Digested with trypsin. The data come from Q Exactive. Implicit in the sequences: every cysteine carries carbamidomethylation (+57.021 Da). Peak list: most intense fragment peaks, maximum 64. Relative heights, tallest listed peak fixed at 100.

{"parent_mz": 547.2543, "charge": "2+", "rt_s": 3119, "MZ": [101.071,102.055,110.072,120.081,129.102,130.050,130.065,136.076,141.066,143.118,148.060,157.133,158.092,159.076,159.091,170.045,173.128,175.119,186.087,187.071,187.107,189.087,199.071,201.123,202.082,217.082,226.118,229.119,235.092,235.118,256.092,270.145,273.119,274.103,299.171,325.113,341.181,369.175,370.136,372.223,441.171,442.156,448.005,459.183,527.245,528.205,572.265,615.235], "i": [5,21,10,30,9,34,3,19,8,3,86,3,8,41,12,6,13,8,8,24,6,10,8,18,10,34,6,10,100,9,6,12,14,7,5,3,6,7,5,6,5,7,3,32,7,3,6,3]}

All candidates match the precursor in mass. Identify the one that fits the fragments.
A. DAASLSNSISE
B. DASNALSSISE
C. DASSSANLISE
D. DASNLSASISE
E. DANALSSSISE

Choose B, DASNALSSISE.

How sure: 99%
Fragment assignments:
- 102.06: Imm-E
- 130.05: y1-H2O
- 148.06: y1
- 158.09: int(NA-CO)
- 159.08: a2
- 173.13: int(LS-CO)
- 186.09: int(NA)
- 187.07: b2
- 201.12: int(LS)
- 202.08: int(SN)
- 217.08: y2-H2O
- 235.09: y2
- 256.09: b3-H2O
- 273.12: int(ASN)
- 274.10: b3
- 299.17: int(NAL)
- 370.14: b4-H2O
- 441.17: b5-H2O
- 442.16: b5-NH3
- 459.18: b5
- 572.27: b6